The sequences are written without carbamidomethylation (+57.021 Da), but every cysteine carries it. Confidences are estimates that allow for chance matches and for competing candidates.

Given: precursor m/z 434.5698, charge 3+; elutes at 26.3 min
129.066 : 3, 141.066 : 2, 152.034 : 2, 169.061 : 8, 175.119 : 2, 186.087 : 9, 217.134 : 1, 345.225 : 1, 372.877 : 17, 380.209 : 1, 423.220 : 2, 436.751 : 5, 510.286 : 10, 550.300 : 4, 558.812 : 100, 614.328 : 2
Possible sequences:
1) GQPFLREEVAR, probability 99%
Mods: none
Theoretical neutral mass: 1300.6888 Da
Error: -0.9 ppm
Bond coverage: 6 of 10
Observed mass: 1300.688 Da
Stretches of unproven order: G1-Q2, R6-E8, V9-A10
Fragment assignments: 169.061 = b2-17; 175.119 = y1; 186.087 = b2; 345.225 = y3; 372.877 = y9^3; 380.209 = y6^2; 436.751 = y7^2; 510.286 = y8^2; 550.300 = y9-17^2; 558.812 = y9^2; 614.328 = y10-17^2

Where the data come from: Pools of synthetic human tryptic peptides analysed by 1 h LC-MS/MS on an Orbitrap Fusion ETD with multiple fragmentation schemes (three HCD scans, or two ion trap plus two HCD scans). Conditions of this sample: run type: standard. How were the ions fragmented? By HCD. Material: synthetic peptides.